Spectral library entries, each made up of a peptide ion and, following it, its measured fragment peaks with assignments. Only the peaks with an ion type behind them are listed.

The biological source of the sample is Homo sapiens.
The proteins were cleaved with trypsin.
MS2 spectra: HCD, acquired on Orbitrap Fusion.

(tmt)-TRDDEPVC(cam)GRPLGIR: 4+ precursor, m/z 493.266
133.043(12) [Imm-C(cam)] 158.092(9) [y(1)-NH3] 169.133(12) [internal PV-CO]
171.113(3) [internal LG] 175.118(39) [y(1)] 197.128(4) [internal PV]
230.169(4) [cleaved tag] 244.162(7) [b(2)++] 268.165(5) [internal PLG]
278.184(9) [y(5)++] 301.676(16) [b(3)++] 328.196(4) [y(3)-NH3]
345.224(13) [y(3)] 359.189(100) [b(4)++] 375.552(3) [y(10)+++]
384.745(5) [y(7)++] 423.710(39) [b(5)++] 458.307(9) [y(4)]
464.760(13) [y(8)++] 472.236(20) [b(6)++] 514.295(15) [y(9)++]
521.772(16) [b(7)++] 538.336(4) [y(5)-NH3] 555.360(48) [y(5)]
561.618(12) [b(13)+++] 562.819(49) [y(10)++] 585.313(11) [b(3)-NH3]
618.336(11) [y(11)-H2O++] 627.337(17) [y(11)++] 699.838(5) [b(10)-NH3++]
700.340(21) [b(4)-NH3] 751.462(12) [y(7)-NH3] 829.387(11) [b(5)-NH3]
911.483(15) [y(8)-NH3] 1010.549(4) [y(9)-NH3]
Chance of being right: 0.99

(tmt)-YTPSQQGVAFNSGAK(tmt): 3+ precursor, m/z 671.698
120.080(50) [Imm-F] 157.097(10) [internal GV] 186.087(16) [internal QG]
191.117(13) [internal AF-CO] 202.082(14) [internal NS] 219.112(7) [internal AF]
230.169(54) [cleaved tag] 262.118(11) [internal FN] 285.156(7) [internal QGV]
376.275(60) [y(1)] 393.232(23) [b(1)] 447.310(28) [y(2)]
466.286(7) [a(2)] 476.267(8) [b(2)-H2O] 494.279(100) [b(2)]
504.333(75) [y(3)] 591.364(74) [y(4)] 650.367(6) [a(4)]
660.352(29) [b(4)-H2O] 678.363(47) [b(4)] 687.401(7) [y(5)-H2O]
688.381(22) [y(5)-NH3] 705.407(62) [y(5)] 778.424(15) [a(5)]
788.413(8) [b(5)-H2O] 806.423(68) [b(5)] 835.455(10) [y(6)-NH3]
852.474(42) [y(6)] 906.490(16) [y(7)-NH3] 923.510(39) [y(7)]
934.480(24) [b(6)] 974.481(10) [b(7)-NH3] 991.502(73) [b(7)]
1062.570(15) [y(9)-NH3] 1079.595(7) [y(9)] 1090.560(14) [b(8)]
1161.607(14) [b(9)]
Chance of being right: 0.99

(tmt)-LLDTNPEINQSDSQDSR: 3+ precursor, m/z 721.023
158.092(6) [y(1)-NH3] 175.118(9) [y(1)] 198.087(4) [internal TN-H2O]
199.107(23) [internal PE-CO] 203.066(3) [internal SD] 216.098(6) [internal TN]
227.102(40) [internal PE] 228.134(3) [internal IN] 230.169(16) [cleaved tag]
243.108(5) [internal NQ] 245.124(4) [y(2)-NH3] 262.150(59) [y(2)]
315.257(6) [a(1)] 331.125(4) [internal DTN] 340.187(3) [internal PEI]
343.253(19) [b(1)] 377.178(6) [y(3)] 454.229(3) [internal NPEI]
456.336(15) [b(2)] 505.231(3) [y(4)] 571.363(43) [b(3)]
574.257(2) [y(5)-H2O] 592.266(34) [y(5)] 654.403(10) [b(4)-H2O]
672.412(28) [b(4)] 707.294(14) [y(6)] 758.460(16) [a(5)]
768.444(8) [b(5)-H2O] 769.433(7) [b(5)-NH3] 776.313(3) [y(7)-H2O]
786.454(100) [b(5)] 794.326(30) [y(7)] 883.502(3) [b(6)]
904.366(3) [y(8)-H2O] 922.380(11) [y(8)] 995.520(4) [b(7)-NH3]
1012.547(25) [b(7)] 1019.400(12) [y(9)-NH3] 1036.424(34) [y(9)]
1132.485(4) [y(10)-NH3] 1149.510(15) [y(10)]
Chance of being right: 0.99

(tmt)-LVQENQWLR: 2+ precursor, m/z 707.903
158.092(9) [y(1)-NH3] 159.091(48) [Imm-W] 175.118(68) [y(1)]
228.134(3) [internal VQ] 230.169(100) [cleaved tag] 243.106(5) [internal NQ]
271.176(9) [y(2)-NH3] 288.201(8) [y(2)] 315.258(27) [a(1)]
343.253(41) [b(1)] 372.151(6) [internal QEN] 414.327(7) [a(2)]
442.320(28) [b(2)] 457.250(6) [y(3)-NH3] 474.277(6) [y(3)]
500.208(4) [internal QENQ] 570.379(29) [b(3)] 602.332(6) [y(4)]
671.427(6) [a(4)] 698.902(6) [parent-H2O++] 699.417(25) [b(4)]
716.380(22) [y(5)] 785.473(3) [a(5)] 813.455(23) [b(5)]
845.424(12) [y(6)] 913.525(10) [a(6)] 941.518(36) [b(6)]
956.462(6) [y(7)-NH3] 973.481(21) [y(7)] 1072.551(41) [y(8)]
1099.607(4) [a(7)] 1110.574(4) [b(7)-NH3] 1127.599(9) [b(7)]
Chance of being right: 0.99